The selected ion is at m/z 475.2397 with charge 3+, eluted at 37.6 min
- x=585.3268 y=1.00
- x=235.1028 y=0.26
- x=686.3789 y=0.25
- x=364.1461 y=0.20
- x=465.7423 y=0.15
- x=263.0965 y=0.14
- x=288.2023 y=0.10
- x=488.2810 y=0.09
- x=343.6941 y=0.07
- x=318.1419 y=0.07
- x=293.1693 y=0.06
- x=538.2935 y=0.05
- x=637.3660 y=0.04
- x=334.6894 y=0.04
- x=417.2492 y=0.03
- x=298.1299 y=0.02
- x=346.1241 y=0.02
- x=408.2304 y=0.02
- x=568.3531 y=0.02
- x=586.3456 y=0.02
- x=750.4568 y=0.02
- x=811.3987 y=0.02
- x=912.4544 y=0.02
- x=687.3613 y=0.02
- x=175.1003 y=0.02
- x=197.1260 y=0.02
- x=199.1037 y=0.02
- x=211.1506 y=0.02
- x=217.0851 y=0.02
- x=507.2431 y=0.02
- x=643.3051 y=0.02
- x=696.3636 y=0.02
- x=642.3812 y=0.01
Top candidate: NPLFITEEDAFK
Probability correct: 60%
Other candidates: anything else (40%)
Assignments: 585.33 b5, 686.38 b6

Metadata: Proteins were digested with trypsin.